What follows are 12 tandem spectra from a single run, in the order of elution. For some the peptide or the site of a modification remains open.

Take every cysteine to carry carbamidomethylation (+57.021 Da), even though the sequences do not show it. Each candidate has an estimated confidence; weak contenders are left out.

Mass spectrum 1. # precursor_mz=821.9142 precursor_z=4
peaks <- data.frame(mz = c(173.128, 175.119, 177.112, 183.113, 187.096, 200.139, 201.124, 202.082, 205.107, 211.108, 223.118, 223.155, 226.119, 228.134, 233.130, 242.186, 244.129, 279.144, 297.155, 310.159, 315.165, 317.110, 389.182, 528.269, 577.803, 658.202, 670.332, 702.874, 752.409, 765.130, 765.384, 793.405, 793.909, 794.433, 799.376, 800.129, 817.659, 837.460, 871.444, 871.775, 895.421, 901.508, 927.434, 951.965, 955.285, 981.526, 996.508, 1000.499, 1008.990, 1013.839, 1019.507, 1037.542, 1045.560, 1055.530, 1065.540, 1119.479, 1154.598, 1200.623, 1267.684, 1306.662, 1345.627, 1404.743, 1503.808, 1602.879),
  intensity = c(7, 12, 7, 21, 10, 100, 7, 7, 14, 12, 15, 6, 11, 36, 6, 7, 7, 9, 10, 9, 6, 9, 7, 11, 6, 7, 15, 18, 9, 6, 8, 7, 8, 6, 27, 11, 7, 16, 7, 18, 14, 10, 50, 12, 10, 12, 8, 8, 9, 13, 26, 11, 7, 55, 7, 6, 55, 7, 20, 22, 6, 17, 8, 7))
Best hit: NLGSGDKPDYFQCKAVVHIVKQENAFYR selected as M+1, very high
Source protein: Replication protein A 70 kDa DNA-binding subunit (RPA1, Q24492)
Assignments: 175.119 = y1 +R | 670.332 = y5 | 799.376 = y6 +E | 927.434 = y7 +Q | 1055.530 = y8 +K | 528.269 = y8++ | 1154.598 = y9 +V | 577.803 = y9++ | 1267.684 = y10 +I | 1404.743 = y11 +H | 702.874 = y11++ | 1503.808 = y12 +V | 752.409 = y12++ | 1602.879 = y13 +V | 837.460 = y14++ +A | 901.508 = y15++ +K | 981.526 = y16++ +C | 1045.560 = y17++ +Q | 1200.623 = y19++ +YF | 1306.662 = y21++ +PD | 871.444 = y21+++ | 1000.499 = y25+++ | 1019.507 = y26+++ +G | 228.134 = b2 +NL | 1008.990 = b18++ | 211.108 = b2-NH3 | 200.139 = a2 | 202.082 = internal-GSG | 244.129 = internal-DK | 315.165 = internal-LGSG | 317.110 = internal-GSGD | 871.775 = y21+++ isotope

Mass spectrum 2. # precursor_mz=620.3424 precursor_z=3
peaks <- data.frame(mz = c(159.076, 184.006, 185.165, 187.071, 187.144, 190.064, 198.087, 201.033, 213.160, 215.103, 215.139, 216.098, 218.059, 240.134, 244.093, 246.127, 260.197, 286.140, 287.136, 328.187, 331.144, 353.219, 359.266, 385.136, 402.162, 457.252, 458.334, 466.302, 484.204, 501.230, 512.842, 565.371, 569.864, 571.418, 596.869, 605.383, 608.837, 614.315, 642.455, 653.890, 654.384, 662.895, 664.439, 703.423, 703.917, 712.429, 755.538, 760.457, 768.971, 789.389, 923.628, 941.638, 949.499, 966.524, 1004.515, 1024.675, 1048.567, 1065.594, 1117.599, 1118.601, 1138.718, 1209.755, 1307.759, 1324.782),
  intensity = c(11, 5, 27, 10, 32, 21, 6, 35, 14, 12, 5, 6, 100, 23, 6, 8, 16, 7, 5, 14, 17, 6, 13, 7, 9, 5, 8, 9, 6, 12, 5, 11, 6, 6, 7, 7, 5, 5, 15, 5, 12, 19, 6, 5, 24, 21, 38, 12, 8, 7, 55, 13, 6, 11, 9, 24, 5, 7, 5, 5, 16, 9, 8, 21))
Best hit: DLDALIVISKFEHTQK selected as M+2, low
Assignments: 789.389 = y6 | 1004.515 = y8 +SK | 1117.599 = y9 +I | 608.837 = y10++ +V | 1118.601 = y9 isotope

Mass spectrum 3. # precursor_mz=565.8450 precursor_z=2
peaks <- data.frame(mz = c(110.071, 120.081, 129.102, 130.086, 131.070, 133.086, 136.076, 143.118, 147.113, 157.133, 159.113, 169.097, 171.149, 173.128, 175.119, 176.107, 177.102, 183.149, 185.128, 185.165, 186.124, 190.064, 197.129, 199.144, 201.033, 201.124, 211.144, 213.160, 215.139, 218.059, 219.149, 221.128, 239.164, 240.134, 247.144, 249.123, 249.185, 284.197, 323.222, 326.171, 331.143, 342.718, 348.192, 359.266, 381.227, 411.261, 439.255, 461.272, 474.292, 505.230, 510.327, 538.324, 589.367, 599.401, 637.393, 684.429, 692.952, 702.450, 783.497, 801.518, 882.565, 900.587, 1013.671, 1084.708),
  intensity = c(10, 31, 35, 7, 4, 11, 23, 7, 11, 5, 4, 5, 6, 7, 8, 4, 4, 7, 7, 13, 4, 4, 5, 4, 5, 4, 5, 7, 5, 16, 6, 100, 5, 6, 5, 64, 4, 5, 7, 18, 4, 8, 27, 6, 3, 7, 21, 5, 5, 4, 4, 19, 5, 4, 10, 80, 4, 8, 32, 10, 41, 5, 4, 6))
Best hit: TFVVPLDLVK, very high
Source protein: Phosphate carrier protein, mitochondrial (Mpcp2, Q9XZE4)
Assignments: 147.113 = y1 +K | 359.266 = y3 +LV | 474.292 = y4 +D | 684.429 = y6 +PL | 342.718 = y6++ | 783.497 = y7 +V | 882.565 = y8 +V | 249.123 = b2 +TF | 348.192 = b3 +V | 129.102 = y1-H2O | 130.086 = y1-NH3 | 221.128 = a2 | 171.149 = internal-VV-CO | 183.149 = internal-PL-CO | 185.165 = internal-LV-CO | 197.129 = internal-VP | 199.144 = internal-VV | 211.144 = internal-PL | 213.160 = internal-LV | 219.149 = internal-FV-CO | 247.144 = internal-FV | 326.171 = internal-PLD | 439.255 = internal-PLDL | 538.324 = internal-PLDLV | 120.081 = F immonium

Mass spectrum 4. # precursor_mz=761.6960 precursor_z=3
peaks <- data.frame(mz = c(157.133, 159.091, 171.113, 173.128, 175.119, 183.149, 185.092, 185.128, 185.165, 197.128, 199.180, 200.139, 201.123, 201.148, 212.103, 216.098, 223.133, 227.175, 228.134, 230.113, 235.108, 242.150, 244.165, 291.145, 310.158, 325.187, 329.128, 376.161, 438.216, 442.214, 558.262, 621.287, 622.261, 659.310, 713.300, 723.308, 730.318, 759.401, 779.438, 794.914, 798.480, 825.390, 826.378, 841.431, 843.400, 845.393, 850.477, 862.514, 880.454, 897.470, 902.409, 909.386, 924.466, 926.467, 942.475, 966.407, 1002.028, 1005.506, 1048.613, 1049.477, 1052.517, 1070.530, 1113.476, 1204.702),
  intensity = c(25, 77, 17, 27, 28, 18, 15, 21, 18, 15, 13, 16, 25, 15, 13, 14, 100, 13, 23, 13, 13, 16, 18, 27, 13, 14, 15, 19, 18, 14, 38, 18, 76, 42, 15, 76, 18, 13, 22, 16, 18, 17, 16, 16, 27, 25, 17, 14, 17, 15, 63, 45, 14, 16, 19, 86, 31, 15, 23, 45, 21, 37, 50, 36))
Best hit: LSNSPCALVAGVFGWTGNM[Oxidation]ER selected as M+1, very high
Source protein: Heat shock protein 83 (Gp93, Q9VAY2)
Assignments: 175.119 = y1 +R | 622.261 = y5 | 723.308 = y6 +T | 909.386 = y7 +W | 966.407 = y8 +G | 1113.476 = y9 +F | 201.123 = b2 +LS | 730.318 = b7 | 843.400 = b8 +L | 942.475 = b9 +V | 1070.530 = b11 +AG | 558.262 = y5-CH4SO | 659.310 = y6-CH4SO | 845.393 = y7-CH4SO | 902.409 = y8-CH4SO | 1049.477 = y9-CH4SO | 825.390 = b8-H2O | 826.378 = b8-NH3 | 924.466 = b9-H2O | 1052.517 = b11-H2O | 173.128 = a2 | 228.134 = internal-VAG | 329.128 = internal-PCA | 442.214 = internal-PCAL | 159.091 = W immonium

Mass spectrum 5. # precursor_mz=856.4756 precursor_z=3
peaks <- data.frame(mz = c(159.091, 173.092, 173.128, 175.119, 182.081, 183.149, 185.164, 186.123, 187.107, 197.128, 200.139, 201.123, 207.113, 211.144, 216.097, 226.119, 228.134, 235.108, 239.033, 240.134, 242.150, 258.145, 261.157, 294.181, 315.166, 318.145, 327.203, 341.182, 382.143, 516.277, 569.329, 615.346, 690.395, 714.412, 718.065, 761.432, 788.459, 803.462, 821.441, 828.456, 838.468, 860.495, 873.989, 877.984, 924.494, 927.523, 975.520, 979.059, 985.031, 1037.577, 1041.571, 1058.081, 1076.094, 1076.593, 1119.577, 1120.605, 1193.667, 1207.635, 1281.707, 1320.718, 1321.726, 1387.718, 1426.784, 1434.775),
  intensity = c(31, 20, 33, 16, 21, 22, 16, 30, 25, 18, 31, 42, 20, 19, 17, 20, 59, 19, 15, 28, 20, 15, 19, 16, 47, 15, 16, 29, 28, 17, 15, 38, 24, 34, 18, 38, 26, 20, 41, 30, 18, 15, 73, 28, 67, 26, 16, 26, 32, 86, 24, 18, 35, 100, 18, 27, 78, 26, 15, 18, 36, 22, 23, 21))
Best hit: NLVLEPRLVAGGGAVEMAASQLLTR selected as M+2, very low or NLVLEPRLVAGGGAVEMAASQ[Deamidated]LLTR selected as M+1, very low
Assignments (best match): 175.119 = y1 +R | 788.459 = y7 | 1119.577 = y10 +EMA | 228.134 = b2 +NL | 327.203 = b3 +V | 569.329 = b5 +LE | 186.123 = y3-H2O++ | 200.139 = a2

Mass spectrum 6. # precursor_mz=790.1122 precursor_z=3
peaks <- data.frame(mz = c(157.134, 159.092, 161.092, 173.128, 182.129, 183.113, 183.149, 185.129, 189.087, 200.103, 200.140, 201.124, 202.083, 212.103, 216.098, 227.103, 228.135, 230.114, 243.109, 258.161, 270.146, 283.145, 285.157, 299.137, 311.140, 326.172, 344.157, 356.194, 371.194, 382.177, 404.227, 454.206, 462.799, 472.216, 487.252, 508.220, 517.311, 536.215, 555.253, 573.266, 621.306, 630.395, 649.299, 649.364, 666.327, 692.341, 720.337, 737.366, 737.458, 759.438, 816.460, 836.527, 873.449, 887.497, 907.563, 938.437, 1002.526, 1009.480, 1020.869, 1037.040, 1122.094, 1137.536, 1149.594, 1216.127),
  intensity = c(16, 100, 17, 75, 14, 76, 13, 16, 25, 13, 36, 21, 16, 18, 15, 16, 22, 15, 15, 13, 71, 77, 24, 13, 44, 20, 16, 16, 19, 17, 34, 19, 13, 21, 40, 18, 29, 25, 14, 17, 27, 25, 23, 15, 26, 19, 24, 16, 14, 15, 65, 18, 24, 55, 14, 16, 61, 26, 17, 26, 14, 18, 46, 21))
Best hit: IAPEVLKAVVAQFDAGELITQR, high
Source protein: Prohibitin 1 (Phb1, P24156)
Assignments: 404.227 = y3 +TQR | 517.311 = y4 +I | 630.395 = y5 +L | 759.438 = y6 +E | 816.460 = y7 +G | 887.497 = y8 +A | 1002.526 = y9 +D | 1149.594 = y10 +F | 185.129 = b2 +IA | 157.134 = a2 | 326.172 = internal-PEV | 371.194 = internal-AGEL

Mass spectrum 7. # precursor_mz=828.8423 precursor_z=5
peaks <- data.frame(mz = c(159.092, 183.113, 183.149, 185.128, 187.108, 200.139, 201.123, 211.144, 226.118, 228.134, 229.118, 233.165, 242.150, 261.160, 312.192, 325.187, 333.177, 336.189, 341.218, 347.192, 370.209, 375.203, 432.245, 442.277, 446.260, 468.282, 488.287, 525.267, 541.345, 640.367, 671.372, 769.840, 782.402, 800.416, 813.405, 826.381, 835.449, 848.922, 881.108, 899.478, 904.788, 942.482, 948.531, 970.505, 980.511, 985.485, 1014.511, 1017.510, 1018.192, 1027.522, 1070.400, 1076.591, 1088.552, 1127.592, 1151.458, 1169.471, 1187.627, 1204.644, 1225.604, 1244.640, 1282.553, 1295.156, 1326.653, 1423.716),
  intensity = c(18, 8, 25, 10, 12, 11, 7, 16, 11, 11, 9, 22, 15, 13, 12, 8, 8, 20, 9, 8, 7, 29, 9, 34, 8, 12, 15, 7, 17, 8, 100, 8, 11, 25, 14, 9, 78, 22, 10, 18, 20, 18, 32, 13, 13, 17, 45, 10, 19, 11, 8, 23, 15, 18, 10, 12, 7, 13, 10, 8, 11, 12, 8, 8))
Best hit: LAPITGVTAYTVNPGITRTTLVHTFNSWLDVEPQVAEK selected as M+1, low
Assignments: 347.192 = y3 +AEK | 446.260 = y4 +V | 671.372 = y6 +PQ | 336.189 = y6++ | 800.416 = y7 +E | 899.478 = y8 +V | 1014.511 = y9 +D | 1127.592 = y10 +L | 185.128 = b2 +LA | 782.402 = y7-H2O | 312.192 = internal-PIT | 325.187 = internal-PQV | 468.282 = internal-PITGV | 525.267 = internal-PQVAE | 159.092 = W immonium

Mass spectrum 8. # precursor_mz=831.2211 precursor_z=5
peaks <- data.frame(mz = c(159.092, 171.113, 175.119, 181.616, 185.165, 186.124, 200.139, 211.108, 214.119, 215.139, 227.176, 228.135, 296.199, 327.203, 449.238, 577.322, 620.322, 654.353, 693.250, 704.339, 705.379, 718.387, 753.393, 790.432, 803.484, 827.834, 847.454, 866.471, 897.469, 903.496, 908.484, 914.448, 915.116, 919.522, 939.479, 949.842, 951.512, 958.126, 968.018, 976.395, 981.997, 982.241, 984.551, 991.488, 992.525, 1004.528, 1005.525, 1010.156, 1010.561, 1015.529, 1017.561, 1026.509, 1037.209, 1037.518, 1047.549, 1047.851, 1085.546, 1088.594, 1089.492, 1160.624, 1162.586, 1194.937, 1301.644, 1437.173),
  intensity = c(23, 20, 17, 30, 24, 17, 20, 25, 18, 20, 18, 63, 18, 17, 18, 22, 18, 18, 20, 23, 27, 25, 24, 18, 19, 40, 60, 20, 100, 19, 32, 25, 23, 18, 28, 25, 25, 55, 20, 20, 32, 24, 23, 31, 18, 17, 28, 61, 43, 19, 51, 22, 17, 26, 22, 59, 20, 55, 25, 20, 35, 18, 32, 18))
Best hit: VQSEKPDILLGVMCGSLHIADRQITESFSSFQTSLEK selected as M+1, high
Source protein: Acetyl-CoA carboxylase, isoform A (Acc, A1Z784)
Assignments: 577.322 = y5 | 705.379 = y6 +Q | 939.479 = y8 +SF | 1026.509 = y9 +S | 1037.518 = y18++ | 1162.586 = y20++ +HI | 914.448 = y24+++ | 958.126 = y25+++ +M | 1010.156 = y27+++ +GV | 1047.851 = y28+++ +L | 1085.546 = y29+++ +L | 228.135 = b2 +VQ | 897.469 = b8 | 449.238 = b8++ | 1010.561 = b9 +L | 211.108 = b2-NH3 | 200.139 = a2

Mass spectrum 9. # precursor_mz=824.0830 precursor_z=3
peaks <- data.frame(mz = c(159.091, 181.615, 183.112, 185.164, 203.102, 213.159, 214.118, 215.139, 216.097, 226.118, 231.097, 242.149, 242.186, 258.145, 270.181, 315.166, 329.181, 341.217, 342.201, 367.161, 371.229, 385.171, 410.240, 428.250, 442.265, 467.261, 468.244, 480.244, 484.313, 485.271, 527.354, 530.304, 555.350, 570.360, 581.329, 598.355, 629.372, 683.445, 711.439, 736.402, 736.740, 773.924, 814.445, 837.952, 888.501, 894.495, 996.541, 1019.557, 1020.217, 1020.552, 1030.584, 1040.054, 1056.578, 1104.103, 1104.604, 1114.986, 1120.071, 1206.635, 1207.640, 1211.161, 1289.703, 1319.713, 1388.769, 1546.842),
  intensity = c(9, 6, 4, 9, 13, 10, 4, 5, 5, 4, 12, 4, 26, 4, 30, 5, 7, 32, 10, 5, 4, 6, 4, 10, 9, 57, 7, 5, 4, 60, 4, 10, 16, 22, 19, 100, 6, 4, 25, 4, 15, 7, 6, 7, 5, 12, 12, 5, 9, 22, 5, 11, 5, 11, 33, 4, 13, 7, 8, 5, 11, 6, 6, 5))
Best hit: TECSGFLQSAVSETVQRILESK selected as M+1, high
Source protein: GH13542p (vap, Q8IR23)
Assignments: 1289.703 = y11 | 1388.769 = y12 +V | 1546.842 = y14 +SA | 773.924 = y14++ | 837.952 = y15++ +Q | 894.495 = y16++ +L | 996.541 = y18++ +GF | 1040.054 = y19++ +S | 1120.071 = y20++ +C | 231.097 = b2 +TE | 428.250 = y7-H2O++ | 203.102 = a2

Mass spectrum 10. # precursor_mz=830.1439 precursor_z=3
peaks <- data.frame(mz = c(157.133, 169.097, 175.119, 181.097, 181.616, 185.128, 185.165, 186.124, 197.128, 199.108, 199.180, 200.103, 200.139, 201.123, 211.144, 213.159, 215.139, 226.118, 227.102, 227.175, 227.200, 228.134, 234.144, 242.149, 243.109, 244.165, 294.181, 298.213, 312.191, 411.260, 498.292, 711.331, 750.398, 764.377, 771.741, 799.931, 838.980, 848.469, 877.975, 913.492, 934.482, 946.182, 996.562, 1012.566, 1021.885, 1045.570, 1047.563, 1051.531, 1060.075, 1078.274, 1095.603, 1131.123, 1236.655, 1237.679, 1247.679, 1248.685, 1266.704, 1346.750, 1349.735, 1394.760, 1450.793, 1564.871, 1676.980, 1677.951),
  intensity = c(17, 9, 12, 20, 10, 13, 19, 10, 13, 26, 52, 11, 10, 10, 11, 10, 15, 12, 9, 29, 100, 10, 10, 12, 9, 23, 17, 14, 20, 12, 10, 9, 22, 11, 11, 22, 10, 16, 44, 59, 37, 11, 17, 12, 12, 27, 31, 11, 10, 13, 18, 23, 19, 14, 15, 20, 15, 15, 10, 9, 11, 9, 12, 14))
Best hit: LIAAGANTVIITLGKLGAVFGSADSK selected as M+1, high
Source protein: Ribokinase (Dmel\CG13369, O77425)
Assignments: 234.144 = y2 +SK | 711.331 = y7 | 1051.531 = y11 | 1236.655 = y13 +GK | 1349.735 = y14 +L | 1450.793 = y15 +T | 1676.980 = y17 +II | 838.980 = y17++ | 1060.075 = y22++ | 1095.603 = y23++ +A | 1131.123 = y24++ +A | 227.175 = b2 +LI | 298.213 = b3 +A | 199.180 = a2 | 200.103 = internal-AAG | 228.134 = internal-GAV | 242.149 = internal-LGA | 243.109 = internal-GAN

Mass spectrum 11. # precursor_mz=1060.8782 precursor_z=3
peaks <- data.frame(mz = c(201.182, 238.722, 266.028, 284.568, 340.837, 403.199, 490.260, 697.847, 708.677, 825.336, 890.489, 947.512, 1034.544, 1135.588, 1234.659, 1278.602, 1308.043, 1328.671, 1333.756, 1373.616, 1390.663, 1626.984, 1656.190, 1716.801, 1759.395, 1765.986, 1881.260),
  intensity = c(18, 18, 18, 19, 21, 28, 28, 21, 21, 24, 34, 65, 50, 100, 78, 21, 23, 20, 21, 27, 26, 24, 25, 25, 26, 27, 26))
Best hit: LVEGIFNAGDTCLIVEDVVTSGSSILDTVR selected as M+1, high
Source protein: Uridine 5'-monophosphate synthase (r-l, Q01637)
Assignments: 490.260 = y4 | 890.489 = y8 | 947.512 = y9 +G | 1034.544 = y10 +S | 1135.588 = y11 +T | 1234.659 = y12 +V | 1390.663 = b13

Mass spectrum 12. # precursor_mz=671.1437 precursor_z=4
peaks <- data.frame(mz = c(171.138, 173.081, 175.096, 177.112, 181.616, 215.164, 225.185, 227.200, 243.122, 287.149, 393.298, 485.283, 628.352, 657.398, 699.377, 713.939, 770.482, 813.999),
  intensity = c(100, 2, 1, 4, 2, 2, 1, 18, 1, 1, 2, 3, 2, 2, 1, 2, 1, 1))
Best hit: VRETVNINQSLLTLGRVITALVDR selected as M+1, low
Assignments: 657.398 = y12++ | 713.939 = y13++ +L | 770.482 = y14++ +L | 813.999 = y15++ +S | 699.377 = b6

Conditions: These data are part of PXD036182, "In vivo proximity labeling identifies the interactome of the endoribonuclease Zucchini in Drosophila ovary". Sampled organism(s): Drosophila melanogaster. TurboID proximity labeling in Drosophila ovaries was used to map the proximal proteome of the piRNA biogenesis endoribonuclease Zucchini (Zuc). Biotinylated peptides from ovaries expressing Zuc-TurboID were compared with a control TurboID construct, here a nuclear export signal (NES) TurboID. Proteins were cut into peptides with trypsin. MS instrument: Orbitrap Eclipse | fragmentation: HCD.